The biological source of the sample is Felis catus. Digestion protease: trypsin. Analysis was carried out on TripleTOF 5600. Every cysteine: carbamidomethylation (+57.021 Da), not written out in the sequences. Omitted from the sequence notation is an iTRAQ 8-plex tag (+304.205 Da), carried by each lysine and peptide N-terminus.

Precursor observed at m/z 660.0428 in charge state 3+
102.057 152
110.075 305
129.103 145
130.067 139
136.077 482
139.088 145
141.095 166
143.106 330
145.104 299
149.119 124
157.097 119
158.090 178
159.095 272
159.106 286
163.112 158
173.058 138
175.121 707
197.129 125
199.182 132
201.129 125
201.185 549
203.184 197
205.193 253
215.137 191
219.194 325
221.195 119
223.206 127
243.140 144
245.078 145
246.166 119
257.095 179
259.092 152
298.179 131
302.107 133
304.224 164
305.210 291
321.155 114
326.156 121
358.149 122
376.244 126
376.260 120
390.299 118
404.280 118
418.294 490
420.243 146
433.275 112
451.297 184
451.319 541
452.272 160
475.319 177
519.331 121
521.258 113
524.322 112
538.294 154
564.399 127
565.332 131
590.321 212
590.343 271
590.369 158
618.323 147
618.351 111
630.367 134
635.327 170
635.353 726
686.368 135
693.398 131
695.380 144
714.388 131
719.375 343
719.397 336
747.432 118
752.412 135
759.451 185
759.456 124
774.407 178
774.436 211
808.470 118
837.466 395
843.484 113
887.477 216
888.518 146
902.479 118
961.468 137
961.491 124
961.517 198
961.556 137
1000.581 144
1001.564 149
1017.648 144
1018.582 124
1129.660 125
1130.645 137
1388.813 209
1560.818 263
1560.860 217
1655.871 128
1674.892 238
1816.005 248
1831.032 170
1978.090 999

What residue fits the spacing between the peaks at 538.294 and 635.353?
The step is 97.059; proline (P) has residue mass 97.053 and matches it.

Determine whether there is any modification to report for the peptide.
No, none to report.

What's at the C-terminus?
It is arginine (R).

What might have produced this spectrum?
LGDELELIRPSIYR (very high, 99%)

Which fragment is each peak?
y1 +R = 175.12, y4 +SIY = 538.29, y5 +P = 635.35, y10^2+ = 630.37, y11 +E = 1388.81, y12^2+ +D = 752.41, y13 +G = 1560.82, b1 +L = 418.29, b2 +G = 475.32, b3 +D = 590.34, b4 +E = 719.40, b6 +LE = 961.52, y1-NH3 = 158.09, y2-NH3 = 321.16, y5-NH3 = 618.32, y6-NH3 = 774.44, y8-NH3 = 1000.58, y9-NH3^2+ = 565.33, a1 = 390.30, immonium Y = 136.08

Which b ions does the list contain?
b1, b2, b3, b4 and b6.

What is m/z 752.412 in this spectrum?
The annotation at m/z 752.412 is y12^2+, which stands for the last 12 residues (DELELIRPSIYR), charge 2+.

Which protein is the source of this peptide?
Bcl-2-related ovarian killer protein (BOK, A0ABI7X457), residues 74 to 87.

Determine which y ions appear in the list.
y1, y4, y5, y10, y11, y12 and y13.